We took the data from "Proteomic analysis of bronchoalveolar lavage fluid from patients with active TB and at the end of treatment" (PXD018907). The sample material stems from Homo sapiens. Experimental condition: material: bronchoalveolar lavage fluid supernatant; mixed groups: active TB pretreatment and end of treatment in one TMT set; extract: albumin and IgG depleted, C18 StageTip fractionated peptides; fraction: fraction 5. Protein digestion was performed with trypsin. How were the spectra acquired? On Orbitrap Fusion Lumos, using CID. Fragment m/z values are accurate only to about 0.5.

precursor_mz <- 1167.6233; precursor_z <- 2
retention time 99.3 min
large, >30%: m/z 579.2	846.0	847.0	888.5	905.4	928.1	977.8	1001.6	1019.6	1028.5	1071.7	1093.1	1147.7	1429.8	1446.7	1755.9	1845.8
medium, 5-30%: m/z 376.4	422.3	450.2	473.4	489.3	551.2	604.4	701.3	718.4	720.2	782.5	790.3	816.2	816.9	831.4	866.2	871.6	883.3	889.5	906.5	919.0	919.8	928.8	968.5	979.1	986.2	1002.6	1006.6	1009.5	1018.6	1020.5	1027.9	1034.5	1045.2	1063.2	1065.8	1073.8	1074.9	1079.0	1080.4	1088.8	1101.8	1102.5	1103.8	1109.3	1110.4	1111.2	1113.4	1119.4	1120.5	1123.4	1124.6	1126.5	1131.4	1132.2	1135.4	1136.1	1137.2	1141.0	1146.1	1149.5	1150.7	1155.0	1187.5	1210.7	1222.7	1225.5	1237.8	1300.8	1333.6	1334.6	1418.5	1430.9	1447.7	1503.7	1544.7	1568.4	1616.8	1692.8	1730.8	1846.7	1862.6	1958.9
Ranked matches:
* [TMT6plex]-GYEPNDELWIGLNDIK[TMT6plex]: secure
PTMs: a TMT 6/10/11-plex tag on the N-terminus and a TMT 6/10/11-plex tag on K16
Calculated mass: 2333.2309 Da
Precursor mass error: +0.5 ppm
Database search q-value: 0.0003
Organism: Homo sapiens
Peptide ends: one end was not made by the enzyme
Order not fixed by the main ion series: G1-Y2, P4-N5
Fragment assignments:
376.4,y1
422.3,a2
450.2,b2
489.3,y2
551.2,a3
579.2,b3
604.4,y3
701.3,y4-NH3
718.4,y4
790.3,b5
831.4,y5
871.6,y6-NH3
888.5,y6
889.5,y6 13C
905.4,b6
906.5,b6 13C
1001.6,y7
1002.6,y7 13C
1034.5,b7
1147.7,b8
1187.5,y8
1300.8,y9
1333.6,b9
1334.6,b9 13C
1429.8,y10
1430.9,y10 13C
1446.7,b10
1447.7,b10 13C
1503.7,b11
1544.7,y11
1616.8,b12
1730.8,b13
1755.9,y13
1845.8,b14
1846.7,b14 13C
1958.9,b15